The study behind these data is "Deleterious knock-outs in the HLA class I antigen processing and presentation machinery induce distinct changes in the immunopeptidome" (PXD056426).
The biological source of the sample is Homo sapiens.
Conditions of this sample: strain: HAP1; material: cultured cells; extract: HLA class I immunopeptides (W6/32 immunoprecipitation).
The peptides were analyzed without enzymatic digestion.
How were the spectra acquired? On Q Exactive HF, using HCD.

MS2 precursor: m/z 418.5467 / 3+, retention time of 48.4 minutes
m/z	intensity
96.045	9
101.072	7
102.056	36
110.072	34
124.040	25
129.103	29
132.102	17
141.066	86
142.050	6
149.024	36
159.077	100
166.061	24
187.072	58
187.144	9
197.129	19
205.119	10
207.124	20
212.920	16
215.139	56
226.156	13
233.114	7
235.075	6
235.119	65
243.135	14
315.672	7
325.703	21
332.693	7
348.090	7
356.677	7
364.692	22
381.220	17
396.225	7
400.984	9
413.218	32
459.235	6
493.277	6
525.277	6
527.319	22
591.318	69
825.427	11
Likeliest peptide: GEELPHPKSM[Oxidation]L (prob. 99%)
PTMs: oxidation on M10; Calculated monoisotopic mass: 1252.6122 Da; Precursor error: +4.9 ppm; Bond coverage: 5 of 10; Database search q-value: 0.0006; Measured neutral mass: 1252.618 Da
Annotation: {"102.056": "E immonium", "110.072": "H immonium", "132.102": "y1", "159.077": "a2", "187.072": "b2", "215.139": "y2-CH4SO", "332.693": "y6-CH4SO²⁺", "364.692": "y6²⁺", "381.220": "y7-CH4SO²⁺", "413.218": "y7²⁺", "525.277": "y9-H2O²⁺", "527.319": "y5-CH4SO", "591.318": "y5", "825.427": "y7"}